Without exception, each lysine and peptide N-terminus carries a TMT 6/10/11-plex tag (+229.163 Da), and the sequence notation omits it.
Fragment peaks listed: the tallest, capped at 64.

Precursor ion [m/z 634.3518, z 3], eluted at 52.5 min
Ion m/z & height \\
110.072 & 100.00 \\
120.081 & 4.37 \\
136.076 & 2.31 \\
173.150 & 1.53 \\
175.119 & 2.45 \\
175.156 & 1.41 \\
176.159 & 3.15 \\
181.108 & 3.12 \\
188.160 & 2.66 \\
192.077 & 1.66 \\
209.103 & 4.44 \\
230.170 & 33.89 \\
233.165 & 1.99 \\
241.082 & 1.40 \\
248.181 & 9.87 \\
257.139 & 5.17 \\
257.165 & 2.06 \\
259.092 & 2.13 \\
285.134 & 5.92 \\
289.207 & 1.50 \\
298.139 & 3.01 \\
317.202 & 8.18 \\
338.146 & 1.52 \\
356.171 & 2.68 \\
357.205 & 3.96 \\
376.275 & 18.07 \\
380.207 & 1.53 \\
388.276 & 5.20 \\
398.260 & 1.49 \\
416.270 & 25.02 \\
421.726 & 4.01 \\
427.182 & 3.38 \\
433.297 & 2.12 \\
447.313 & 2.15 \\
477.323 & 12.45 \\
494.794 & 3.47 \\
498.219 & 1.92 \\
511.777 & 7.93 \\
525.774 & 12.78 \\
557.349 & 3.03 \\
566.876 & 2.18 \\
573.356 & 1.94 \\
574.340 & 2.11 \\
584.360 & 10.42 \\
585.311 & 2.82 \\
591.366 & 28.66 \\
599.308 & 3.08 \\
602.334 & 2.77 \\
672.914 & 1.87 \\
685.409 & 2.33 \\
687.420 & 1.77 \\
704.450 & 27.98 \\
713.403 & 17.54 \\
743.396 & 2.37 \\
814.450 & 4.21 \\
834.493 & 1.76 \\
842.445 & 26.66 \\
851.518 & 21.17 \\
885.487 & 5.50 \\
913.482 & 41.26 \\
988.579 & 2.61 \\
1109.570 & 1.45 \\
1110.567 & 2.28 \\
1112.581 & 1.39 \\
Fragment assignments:
376.28 → y1
477.32 → y2
591.37 → y3
704.45 → y4
851.52 → y5
988.58 → y6
494.79 → y6^2
743.40 → y11^2
317.20 → b1
416.27 → b2
584.36 → b4
713.40 → b5
842.45 → b6
913.48 → b7
525.77 → b8^2
599.31 → b9^2
573.36 → y3-18
574.34 → y3-17
687.42 → y4-17
834.49 → y5-17
398.26 → b2-18
289.21 → a1
388.28 → a2
685.41 → a5
814.45 → a6
885.49 → a7
181.11 → int AH-28
209.10 → int AH
241.08 → int EE-18
257.14 → int HF-28
259.09 → int EE
285.13 → int HF
298.14 → int PAE
338.15 → int EAH
356.17 → int AHF
427.18 → int PAEE
498.22 → int PAEEA
110.07 → immonium H
120.08 → immonium F
230.17 → cleaved tag
Sequence: SVPAEEAHFINTK
Estimated probability: 99%
Calculated monoisotopic mass: 1900.0460 Da
Bonds covered: 11 of 12
Protein: Obscurin (OBSCN, A0A9L0SKN7)
Residues: 7755-7767
Taxon: Equus caballus
Precursor neutral mass: 1900.034 Da
Order not shown by the fragments: P3-A4

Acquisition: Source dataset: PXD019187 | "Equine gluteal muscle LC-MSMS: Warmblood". The sample was prepared from Equus caballus. Conditions of this sample: strain: Warmblood; material: gluteus medius muscle; mixed groups: myofibrillar myopathy and control horses in one TMT10 set; extract: RIPA buffer protein extract, tryptic peptides. Protease for the digest: trypsin. MS/MS acquired on Q Exactive HF.